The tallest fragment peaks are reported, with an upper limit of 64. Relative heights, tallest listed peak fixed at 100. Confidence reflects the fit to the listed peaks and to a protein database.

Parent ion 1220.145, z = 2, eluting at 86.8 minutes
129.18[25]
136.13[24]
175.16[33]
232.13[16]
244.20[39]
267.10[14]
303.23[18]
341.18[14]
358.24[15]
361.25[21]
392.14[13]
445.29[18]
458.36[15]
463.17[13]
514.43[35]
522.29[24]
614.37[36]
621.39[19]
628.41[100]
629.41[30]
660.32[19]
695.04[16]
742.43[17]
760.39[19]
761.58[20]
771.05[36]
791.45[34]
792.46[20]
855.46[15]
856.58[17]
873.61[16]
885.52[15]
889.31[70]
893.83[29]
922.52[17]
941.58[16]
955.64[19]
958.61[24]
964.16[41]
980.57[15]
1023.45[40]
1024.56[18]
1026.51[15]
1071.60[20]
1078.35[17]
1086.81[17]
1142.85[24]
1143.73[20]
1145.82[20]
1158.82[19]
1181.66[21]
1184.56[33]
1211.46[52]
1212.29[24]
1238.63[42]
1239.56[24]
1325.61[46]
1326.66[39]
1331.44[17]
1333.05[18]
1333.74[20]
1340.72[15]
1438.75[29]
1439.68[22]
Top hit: RQTLDQLSEIGQDVGQLLSNPK
Assignment confidence: confident
Other candidates: none found
PTMs: none
Bond coverage: 12 of 21
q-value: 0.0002
Protein match: Utrophin (Utrn, E9Q6R7)
Residues: 584-605
Species: Mus musculus
Marked peaks:
- 244.20: y2 +PK
- 445.29: y4 +SN
- 856.58: y8
- 955.64: y9 +V
- 628.41: y12 2+ +GQD
- 1078.35: y20 2+
- 614.37: b5
- 742.43: b6 +Q
- 855.46: b7 +L
- 1071.60: b9 +SE
- 1184.56: b10 +I
- 621.39: b11 2+ +G
- 941.58: b17 2+
- 341.18: y3-NH3
- 1181.66: y11-NH3
- 267.10: b2-H2O
- 129.18: a1 or y1-H2O
- 358.24: y3 or a3
- 1211.46: prec-H2O 2+

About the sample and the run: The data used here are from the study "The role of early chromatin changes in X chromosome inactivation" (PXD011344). Sample source (organism): Mus musculus. Experimental condition: strain: TX1072 female embryonic stem cell line or derived clone; material: embryonic stem cell nuclear extract; extract: anti-FLAG immunoprecipitation, on-bead digest. Protein cleavage by trypsin. Spectra were recorded on Orbitrap Fusion using HCD fragmentation. Fragments were measured at unit resolution, so match them within 0.5 m/z.